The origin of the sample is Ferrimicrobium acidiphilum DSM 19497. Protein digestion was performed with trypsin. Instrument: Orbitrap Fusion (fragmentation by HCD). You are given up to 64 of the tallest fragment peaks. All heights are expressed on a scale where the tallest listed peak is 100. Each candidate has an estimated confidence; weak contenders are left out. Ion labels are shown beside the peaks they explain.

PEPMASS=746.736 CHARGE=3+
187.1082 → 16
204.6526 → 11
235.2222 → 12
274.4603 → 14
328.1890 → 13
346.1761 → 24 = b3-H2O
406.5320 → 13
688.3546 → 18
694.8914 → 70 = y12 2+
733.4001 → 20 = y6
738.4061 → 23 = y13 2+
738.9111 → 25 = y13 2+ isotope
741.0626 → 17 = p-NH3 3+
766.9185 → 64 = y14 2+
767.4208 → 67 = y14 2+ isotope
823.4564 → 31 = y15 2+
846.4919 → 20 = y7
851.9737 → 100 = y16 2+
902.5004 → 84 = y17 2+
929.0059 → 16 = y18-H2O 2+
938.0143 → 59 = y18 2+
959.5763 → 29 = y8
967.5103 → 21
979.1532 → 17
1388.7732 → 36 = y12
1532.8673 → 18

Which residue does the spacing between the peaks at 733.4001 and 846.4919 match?
The observed gap, 113.0918, agrees with the residue mass of leucine or isoleucine (L/I), 113.0841.

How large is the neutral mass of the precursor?
It comes to 2237.186 Da, via (m/z − 1.00728) × 3.

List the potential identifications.
1) YSLATGLGSPNFALLMDALKR	high